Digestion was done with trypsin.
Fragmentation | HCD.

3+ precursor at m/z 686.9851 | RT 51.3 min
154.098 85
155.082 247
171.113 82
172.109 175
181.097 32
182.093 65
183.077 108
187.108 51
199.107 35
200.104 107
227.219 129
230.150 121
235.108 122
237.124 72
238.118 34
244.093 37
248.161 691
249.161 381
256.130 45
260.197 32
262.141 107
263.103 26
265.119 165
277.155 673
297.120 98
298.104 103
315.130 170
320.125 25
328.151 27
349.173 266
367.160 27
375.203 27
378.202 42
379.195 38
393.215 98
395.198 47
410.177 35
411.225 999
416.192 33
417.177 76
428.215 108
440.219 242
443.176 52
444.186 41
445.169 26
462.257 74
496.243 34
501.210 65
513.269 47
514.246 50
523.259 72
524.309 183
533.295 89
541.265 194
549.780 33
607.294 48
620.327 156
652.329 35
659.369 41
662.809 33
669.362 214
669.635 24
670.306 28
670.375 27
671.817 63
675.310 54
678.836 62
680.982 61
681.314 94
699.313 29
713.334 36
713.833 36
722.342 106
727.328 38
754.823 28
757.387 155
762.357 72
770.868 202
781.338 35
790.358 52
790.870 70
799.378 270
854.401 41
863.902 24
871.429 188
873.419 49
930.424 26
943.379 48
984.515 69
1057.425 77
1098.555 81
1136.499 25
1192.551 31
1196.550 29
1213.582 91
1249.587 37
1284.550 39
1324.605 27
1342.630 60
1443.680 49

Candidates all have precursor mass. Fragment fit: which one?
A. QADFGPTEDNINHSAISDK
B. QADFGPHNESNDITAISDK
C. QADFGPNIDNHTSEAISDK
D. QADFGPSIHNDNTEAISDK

QADFGPTEDNINHSAISDK, candidate A. Per candidate, the matched b and y ions number 22 for A, 12 for B, 12 for C and 13 for D.

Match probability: 99%
Assignments:
155.082 → int. GP
171.113 → int. PT-CO
172.109 → a2
181.097 → int. PT-H2O
182.093 → b2-H2O
183.077 → b2-NH3
199.107 → int. PT
200.104 → b2
235.108 → int. DF-CO
238.118 → int. GPT-H2O
256.130 → int. GPT
262.141 → y2
263.103 → int. DF
297.120 → b3-H2O
298.104 → b3-NH3
315.130 → b3
320.125 → int. DFG
328.151 → int. PTE
349.173 → y3
379.195 → y7²⁺
410.177 → int. NHSA
417.177 → int. DFGP
443.176 → int. PTED
444.186 → b4-H2O
445.169 → b4-NH3
462.257 → y4
501.210 → b5-H2O
533.295 → y5
541.265 → y10-NH3²⁺
549.780 → y10²⁺
607.294 → y11²⁺
620.327 → y6
662.809 → y12-H2O²⁺
670.306 → int. PTEDNI
671.817 → y12²⁺
680.982 → parent-H2O³⁺
681.314 → parent-NH3³⁺
699.313 → b7-H2O
713.334 → y13-H2O²⁺
713.833 → y13-NH3²⁺
722.342 → y13²⁺
754.823 → b14-H2O²⁺
757.387 → y7
762.357 → y14-NH3²⁺
770.868 → y14²⁺
790.870 → y15-NH3²⁺
799.378 → y15²⁺
854.401 → y8-NH3
863.902 → y16-H2O²⁺
871.429 → y8
930.424 → y17²⁺
943.379 → b9-H2O
984.515 → y9
1057.425 → b10-H2O
1098.555 → y10
1196.550 → y11-NH3
1213.582 → y11
1284.550 → b12-H2O
1324.605 → y12-H2O
1342.630 → y12
1443.680 → y13